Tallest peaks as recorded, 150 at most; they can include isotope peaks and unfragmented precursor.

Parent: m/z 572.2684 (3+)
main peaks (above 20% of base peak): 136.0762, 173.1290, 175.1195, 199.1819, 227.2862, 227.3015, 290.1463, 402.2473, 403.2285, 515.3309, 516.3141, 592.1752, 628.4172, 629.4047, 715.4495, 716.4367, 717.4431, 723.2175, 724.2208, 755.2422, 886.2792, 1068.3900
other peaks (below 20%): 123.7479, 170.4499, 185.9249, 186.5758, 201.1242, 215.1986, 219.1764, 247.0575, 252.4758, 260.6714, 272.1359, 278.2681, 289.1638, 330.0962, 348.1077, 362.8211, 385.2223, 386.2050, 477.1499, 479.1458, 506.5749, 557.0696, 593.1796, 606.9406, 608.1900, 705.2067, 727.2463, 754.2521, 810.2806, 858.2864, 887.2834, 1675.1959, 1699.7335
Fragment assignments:
y_1 +R	175.1195
y_2 +N	289.1638
y_3 +L	402.2473
y_4 +I	515.3309
y_5 +L	628.4172
y_6 +S	715.4495
b_4	479.1458
b_5 +E	608.1900
b_6 +D	723.2175
b_7 +Y	886.2792
y_2-NH3	272.1359
y_3-NH3	385.2223
b_6-H2O	705.2067
b_9-H2O	1068.3900
a_7	858.2864
internal-LS-CO	173.1290
internal-LS	201.1242
internal-PC(mmts)	247.0575
internal-PC(mmts)T-H2O	330.0962
internal-PC(mmts)T	348.1077
internal-PC(mmts)TE	477.1499
internal-PC(mmts)TED	592.1752
internal-PC(mmts)TEDY	755.2422
immonium Y	136.0762
internal-PC(mmts)TED+i	593.1796
b_6+i	724.2208
b_7+i	887.2834
ID: MPC(mmts)TEDYLSLILNR isolated at M+1 - 75% or MPC(mmts)TEDYLSLILN(deam)R - 5%
Observed mass: 1713.783 Da (M+1 peak)

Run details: The sample is from Arabidopsis thaliana. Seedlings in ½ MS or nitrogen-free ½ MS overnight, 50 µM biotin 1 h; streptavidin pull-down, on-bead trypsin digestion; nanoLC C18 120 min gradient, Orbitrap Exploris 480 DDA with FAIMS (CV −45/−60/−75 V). The digest was prepared with trypsin. The mass spectrometer used was Orbitrap Exploris 480, with HCD as the fragmentation method.